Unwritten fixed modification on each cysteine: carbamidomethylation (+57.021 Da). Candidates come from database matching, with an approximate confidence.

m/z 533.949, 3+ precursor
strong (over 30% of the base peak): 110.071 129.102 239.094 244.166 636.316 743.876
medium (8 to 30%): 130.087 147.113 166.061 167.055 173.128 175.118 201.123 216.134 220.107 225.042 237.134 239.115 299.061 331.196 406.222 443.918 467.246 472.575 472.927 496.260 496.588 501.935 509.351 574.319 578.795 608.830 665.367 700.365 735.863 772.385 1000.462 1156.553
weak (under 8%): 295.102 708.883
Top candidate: LSKDLDRPESQSPK (0.99)
Calculated monoisotopic mass: 1598.8264 Da
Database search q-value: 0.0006
Source protein: General transcription factor 3C polypeptide 2 (GTF3C2, Q8WUA4)
Residues: 156-169
Species: Homo sapiens
Precursor neutral mass: 1598.825 Da
Peak assignments: 129.102 [y1-H2O], 130.087 [y1-NH3], 147.113 [y1], 173.128 [a2], 201.123 [b2], 244.166 [y2], 331.196 [y3], 406.222 [b7-NH3 2+], 467.246 [y12 3+], 578.795 [y10 2+], 636.316 [y11 2+], 700.365 [y12 2+], 743.876 [y13 2+], 772.385 [y7]

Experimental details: In terms of species, the sample is from Homo sapiens. Sample conditions: treatment: untreated. enzyme=trypsin. The measurements used Orbitrap Exploris 240 as the mass spectrometer and HCD for fragmentation.